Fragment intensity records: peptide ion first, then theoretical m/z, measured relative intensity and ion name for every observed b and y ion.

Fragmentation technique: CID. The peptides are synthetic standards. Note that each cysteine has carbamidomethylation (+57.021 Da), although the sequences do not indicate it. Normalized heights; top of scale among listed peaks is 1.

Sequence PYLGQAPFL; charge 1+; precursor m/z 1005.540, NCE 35
279.1703 0.01 (y2)
374.2074 0.06 (b3)
376.2231 0.13 (y3)
431.2289 0.04 (b4)
447.2602 0.06 (y4)
559.2875 0.15 (b5)
575.3188 0.01 (y5)
630.3246 1.00 (b6)
632.3402 0.04 (y6)
727.3774 0.06 (b7)
745.4243 0.13 (y7)
874.4457 0.22 (b8)
908.4876 0.01 (y8)

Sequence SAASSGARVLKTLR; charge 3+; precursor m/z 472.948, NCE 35
159.0764 0.07 (b2)
175.1190 0.01 (y1)
195.1290 0.01 (y3^2)
230.1135 0.02 (b3)
259.1765 0.01 (y4^2)
288.2030 0.01 (y2)
315.7185 0.01 (y5^2)
317.1456 0.01 (b4)
344.6723 0.01 (b8^2)
365.2527 0.01 (y6^2)
389.2507 0.01 (y3)
394.2065 0.01 (b9^2)
404.1776 0.01 (b5)
443.3033 0.01 (y7^2)
450.7485 0.01 (b10^2)
461.1991 0.03 (b6)
478.8218 0.01 (y8^2)
507.3326 0.06 (y9^2)
517.3456 0.02 (y4)
532.2361 0.01 (b7)
550.8486 0.14 (y10^2)
565.3198 0.01 (b12^2)
594.3646 0.23 (y11^2)
621.8619 0.01 (b13^2)
629.8831 1.00 (y12^2)
630.4297 1.00 (y5)
665.4017 0.05 (y13^2)
688.3373 0.01 (b8)
729.4981 0.01 (y6)
787.4057 0.01 (b9)
900.4897 0.01 (b10)
1013.6578 0.01 (y9)
1028.5847 0.01 (b11)

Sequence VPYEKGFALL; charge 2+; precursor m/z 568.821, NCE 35
197.1284 0.02 (b2)
245.1860 0.04 (y2)
309.1683 0.01 (b5^2)
316.2231 0.01 (y3)
360.1918 0.01 (b3)
389.2289 0.02 (y7^2)
411.2133 0.01 (b7^2)
446.7318 0.03 (b8^2)
463.2915 0.01 (y4)
470.7606 0.03 (y8^2)
489.2344 0.38 (b4)
503.2738 0.18 (b9^2)
519.2869 1.00 (y9^2)
617.3293 0.03 (b5)
648.4079 0.04 (y6)
674.3508 0.01 (b6)
777.4505 0.06 (y7)
821.4192 0.03 (b7)
892.4564 0.10 (b8)
940.5139 0.19 (y8)
1005.5404 0.06 (b9)
1037.5667 0.04 (y9)

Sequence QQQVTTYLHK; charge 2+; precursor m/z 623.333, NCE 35
257.1244 0.09 (b2)
284.1717 0.20 (y2)
331.1870 0.06 (y5^2)
385.1830 0.18 (b3)
397.2558 0.20 (y3)
431.2451 0.16 (y7^2)
484.2514 0.10 (b4)
495.2744 0.24 (y8^2)
550.2802 0.23 (b9^2)
559.3036 0.58 (y9^2)
560.3191 0.23 (y4)
585.2991 0.20 (b5)
661.3668 0.29 (y5)
686.3468 0.04 (b6)
762.4145 1.00 (y6)
849.4101 0.02 (b7)
861.4828 0.29 (y7)
962.4942 0.06 (b8)
989.5414 0.38 (y8)
1099.5531 0.27 (b9)
1117.6000 0.05 (y9)

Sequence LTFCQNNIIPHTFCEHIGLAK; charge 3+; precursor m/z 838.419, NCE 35
319.7029 0.01 (y6^2)
331.2340 0.01 (y3)
362.2074 0.01 (b3)
384.2242 0.01 (y7^2)
388.2554 0.02 (y4)
464.2395 0.01 (y8^2)
501.3395 0.02 (y5)
522.2381 0.04 (b4)
537.7737 0.02 (y9^2)
588.2975 0.02 (y10^2)
638.3984 0.04 (y6)
650.2966 0.03 (b5)
656.8270 0.18 (y11^2)
705.3533 1.00 (y12^2)
720.3586 0.02 (b12^2)
761.8954 0.52 (y13^2)
764.3396 0.05 (b6)
767.4410 0.96 (y7)
818.4374 0.14 (y14^2)
873.9081 0.04 (b14^2)
875.4589 0.12 (y15^2)
878.3825 0.04 (b7)
927.4717 0.05 (y8)
991.4666 0.13 (b8)
1063.5010 0.03 (b17^2)
1074.5400 0.04 (y9)
1092.0117 0.01 (b18^2)
1104.5507 0.11 (b9)
1148.5537 0.03 (b19^2)
1175.5878 0.07 (y10)
1184.0723 0.04 (b20^2)
1201.6034 0.03 (b10)
1312.6467 0.01 (y11)
1338.6624 0.01 (b11)
1409.6995 0.10 (y12)
1522.7834 0.01 (y13)

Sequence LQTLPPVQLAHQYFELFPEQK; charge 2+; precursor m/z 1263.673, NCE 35
404.2140 0.01 (y3)
456.2816 0.01 (b4)
501.2667 0.15 (y4)
553.3344 0.01 (b5)
648.3351 0.06 (y5)
650.3872 0.01 (b6)
663.8801 0.01 (b12^2)
664.8297 0.01 (y10^2)
733.3591 0.01 (y11^2)
745.4117 0.01 (b13^2)
749.4556 0.02 (b7)
761.4192 0.06 (y6)
768.8777 0.01 (y12^2)
877.5142 0.01 (b8)
883.4672 0.01 (b15^2)
889.4490 0.01 (y14^2)
890.4618 0.03 (y7)
938.9832 0.01 (y15^2)
940.0093 0.01 (b16^2)
987.5096 0.02 (y16^2)
990.5983 0.03 (b9)
1013.5435 0.01 (b17^2)
1036.0360 1.00 (y17^2)
1037.5303 0.10 (y8)
1061.6354 0.02 (b10)
1092.5780 0.07 (y18^2)
1143.1019 0.09 (y19^2)
1190.6205 0.02 (b20^2)
1198.6942 0.05 (b11)
1200.5935 0.07 (y9)
1326.7528 0.04 (b12)
1328.6521 0.05 (y10)
1465.7111 0.08 (y11)
1489.8162 0.04 (b13)
1536.7482 0.09 (y12)
1636.8846 0.03 (b14)
1649.8323 0.04 (y13)
1765.9271 0.06 (b15)
1777.8907 0.03 (y14)
1876.9592 0.01 (y15)
1879.0112 0.10 (b16)
1974.0120 0.04 (y16)

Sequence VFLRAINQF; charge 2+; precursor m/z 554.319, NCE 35
166.0863 0.05 (y1)
247.1441 0.15 (b2)
294.1448 0.11 (y2)
294.1868 0.11 (b5^2)
350.7289 0.01 (b6^2)
360.2282 0.03 (b3)
374.7086 0.01 (y6^2)
408.1878 0.54 (y3)
431.2507 0.02 (y7^2)
471.7796 0.78 (b8^2)
504.7849 0.06 (y8^2)
516.3293 0.15 (b4)
521.2719 0.07 (y4)
587.3664 0.10 (b5)
592.3090 0.07 (y5)
700.4504 1.00 (b6)
748.4100 0.13 (y6)
814.4934 0.33 (b7)
861.4941 0.30 (y7)
942.5519 0.18 (b8)
1008.5625 0.02 (y8)

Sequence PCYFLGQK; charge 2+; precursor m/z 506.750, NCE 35
147.1128 0.01 (y1)
223.1421 0.01 (y4^2)
258.0907 0.31 (b2)
275.1714 0.01 (y2)
332.1928 0.14 (y3)
421.1540 0.11 (b3)
445.2769 0.10 (y4)
458.2233 0.07 (y7^2)
568.2224 0.07 (b4)
592.3453 0.21 (y5)
681.3065 0.12 (b5)
738.3279 0.05 (b6)
755.4086 1.00 (y6)
866.3865 0.08 (b7)
915.4393 0.35 (y7)

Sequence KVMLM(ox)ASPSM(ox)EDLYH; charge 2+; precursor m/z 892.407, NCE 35
319.1401 0.20 (y2)
359.2112 0.06 (b3)
389.2035 0.02 (b7^2)
432.2242 0.19 (y3)
472.2952 0.14 (b4)
481.2459 0.02 (b9^2)
504.2106 0.04 (y8^2)
547.2511 0.14 (y4)
583.2451 0.03 (y10^2)
619.2849 0.12 (b11^2)
619.3306 0.12 (b5)
656.7628 0.04 (y11^2)
676.2937 0.20 (y5)
676.7984 0.20 (b12^2)
690.3677 0.34 (b6)
713.3049 0.31 (y12^2)
733.3404 0.08 (b13^2)
777.3997 0.65 (b7)
814.8721 0.15 (b14^2)
823.3291 0.25 (y6)
828.3593 1.00 (y14^2)
874.4525 0.93 (b8)

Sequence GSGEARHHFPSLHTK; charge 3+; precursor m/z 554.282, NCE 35
193.1133 0.01 (y3^2)
202.0822 0.01 (b3)
248.1605 0.02 (y2)
293.1714 0.01 (y5^2)
331.1248 0.02 (b4)
341.6978 0.06 (y6^2)
348.1646 0.03 (b7^2)
385.2194 0.02 (y3)
415.2320 0.05 (y7^2)
416.6941 0.31 (b8^2)
483.7614 0.21 (y8^2)
490.2283 1.00 (b9^2)
498.3035 0.04 (y4)
538.7546 0.17 (b10^2)
558.2631 0.01 (b6)
582.2707 0.06 (b11^2)
585.3355 0.03 (y5)
630.3414 0.05 (y10^2)
638.8127 0.05 (b12^2)
665.8600 0.21 (y11^2)
682.3882 0.84 (y6)
695.3220 0.19 (b7)
707.3422 0.28 (b13^2)
730.3813 0.12 (y12^2)
757.8660 0.09 (b14^2)
758.8920 0.15 (y13^2)
802.4080 0.01 (y14^2)
829.4567 0.11 (y7)
832.3809 0.09 (b8)
966.5156 0.01 (y8)
979.4493 0.07 (b9)
1103.5745 0.01 (y9)
1276.6182 0.01 (b12)

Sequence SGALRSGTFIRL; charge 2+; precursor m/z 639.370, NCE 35
216.0979 0.12 (b3)
288.2030 0.10 (y2)
315.1719 0.01 (b7^2)
329.1819 0.05 (b4)
353.7159 0.01 (y6^2)
397.2320 0.01 (y7^2)
401.2871 0.07 (y3)
439.2299 0.04 (b9^2)
475.2825 0.07 (y8^2)
485.2831 0.27 (b5)
495.7720 0.02 (b10^2)
531.8246 0.05 (y9^2)
548.3555 0.12 (y4)
572.3151 0.07 (b6)
573.8226 0.97 (b11^2)
595.8538 0.05 (y11^2)
629.3365 0.03 (b7)
649.4032 0.06 (y5)
706.4246 0.32 (y6)
730.3842 0.16 (b8)
793.4567 1.00 (y7)
877.4526 0.61 (b9)
949.5578 0.01 (y8)
990.5367 0.59 (b10)
1062.6418 0.01 (y9)
1133.6790 0.01 (y10)
1146.6378 0.01 (b11)
1190.7004 0.01 (y11)